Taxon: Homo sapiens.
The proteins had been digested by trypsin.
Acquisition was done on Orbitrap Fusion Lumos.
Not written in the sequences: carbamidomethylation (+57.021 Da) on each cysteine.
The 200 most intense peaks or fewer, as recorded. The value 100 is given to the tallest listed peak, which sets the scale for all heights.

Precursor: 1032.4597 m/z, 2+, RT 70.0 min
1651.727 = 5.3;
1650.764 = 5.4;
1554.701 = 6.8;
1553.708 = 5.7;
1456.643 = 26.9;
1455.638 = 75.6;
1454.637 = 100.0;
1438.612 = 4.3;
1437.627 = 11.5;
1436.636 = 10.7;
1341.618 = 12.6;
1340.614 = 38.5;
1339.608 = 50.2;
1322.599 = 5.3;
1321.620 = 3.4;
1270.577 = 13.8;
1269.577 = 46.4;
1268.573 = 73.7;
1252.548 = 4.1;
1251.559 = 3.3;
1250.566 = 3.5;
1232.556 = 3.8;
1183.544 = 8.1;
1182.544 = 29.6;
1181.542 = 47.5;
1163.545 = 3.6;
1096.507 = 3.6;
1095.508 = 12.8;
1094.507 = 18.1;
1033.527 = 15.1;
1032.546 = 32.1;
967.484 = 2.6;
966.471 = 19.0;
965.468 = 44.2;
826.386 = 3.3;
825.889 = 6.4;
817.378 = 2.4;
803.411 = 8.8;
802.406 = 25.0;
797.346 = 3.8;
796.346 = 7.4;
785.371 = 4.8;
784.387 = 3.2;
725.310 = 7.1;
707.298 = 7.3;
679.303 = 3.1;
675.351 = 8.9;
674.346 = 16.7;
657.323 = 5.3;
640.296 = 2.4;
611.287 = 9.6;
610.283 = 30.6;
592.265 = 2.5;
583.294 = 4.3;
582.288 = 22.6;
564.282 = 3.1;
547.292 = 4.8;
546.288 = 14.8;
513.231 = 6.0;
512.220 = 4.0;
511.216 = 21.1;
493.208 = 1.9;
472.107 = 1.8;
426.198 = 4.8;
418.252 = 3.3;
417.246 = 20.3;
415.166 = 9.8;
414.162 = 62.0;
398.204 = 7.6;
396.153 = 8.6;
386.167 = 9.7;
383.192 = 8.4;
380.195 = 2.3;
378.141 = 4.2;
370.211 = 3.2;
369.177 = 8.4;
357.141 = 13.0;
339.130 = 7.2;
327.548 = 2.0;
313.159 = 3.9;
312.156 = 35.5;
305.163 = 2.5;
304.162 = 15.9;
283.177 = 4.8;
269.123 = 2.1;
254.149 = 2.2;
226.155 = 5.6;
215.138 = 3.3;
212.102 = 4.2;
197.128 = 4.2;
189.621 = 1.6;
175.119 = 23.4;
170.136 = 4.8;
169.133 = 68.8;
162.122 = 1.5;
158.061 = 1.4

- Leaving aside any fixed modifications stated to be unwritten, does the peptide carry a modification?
  Yes. Modification entry: cyclisation to pyroglutamate on the N-terminus.

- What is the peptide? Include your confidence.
  (-17.03)-QTSGGPVDASSEYQQELER
Estimated confidence: 0.99

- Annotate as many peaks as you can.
  int PV-CO 169.133 | int PV-CO+i 170.136 | y1 175.119 | int PV 197.128 | int GGP 212.102 | int GPV 254.149 | y2 304.162 | y2+i 305.163 | int PVD 312.156 | int PVD+i 313.159 | b4-H2O 339.130 | b4 357.141 | int GPVD 369.177 | int PVDA 383.192 | a5 386.167 | b5-H2O 396.153 | b5 414.162 | b5+i 415.166 | y3 417.246 | y3+i 418.252 | b6-H2O 493.208 | b6 511.216 | b6+i 512.220 | y4 546.288 | y4+i 547.292 | a7 582.288 | a7+i 583.294 | b7 610.283 | b7+i 611.287 | y5-NH3 657.323 | y5 674.346 | y5+i 675.351 | b8-H2O 707.298 | b8 725.310 | y6-H2O 784.387 | y6-NH3 785.371 | b9 796.346 | b9+i 797.346 | y6 802.406 | y6+i 803.411 | y14-NH3^2 817.378 | y14^2 825.889 | y14^2+i 826.386 | y7 965.468 | y7+i 966.471 | y8 1094.507 | y8+i 1095.508 | y8+2i 1096.507 | y9 1181.542 | y9+i 1182.544 | y9+2i 1183.544 | y10-H2O 1250.566 | y10-H2O+i 1251.559 | y10 1268.573 | y10+i 1269.577 | y10+2i 1270.577 | y11 1339.608 | y11+i 1340.614 | y11+2i 1341.618 | y12-H2O 1436.636 | y12 1454.637 | y12+i 1455.638 | y12+2i 1456.643 | y13 1553.708 | y13+i 1554.701 | y14 1650.764

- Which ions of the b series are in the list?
  b4, b5, b6, b7, b8 and b9.

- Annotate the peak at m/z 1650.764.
  Peak m/z 1650.764 -> y14: the last 14 residues (PVDASSEYQQELER), charge 1+.

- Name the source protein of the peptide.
  ATP synthase peripheral stalk subunit F6, mitochondrial (ATP5PF, P18859), residues 55 to 73.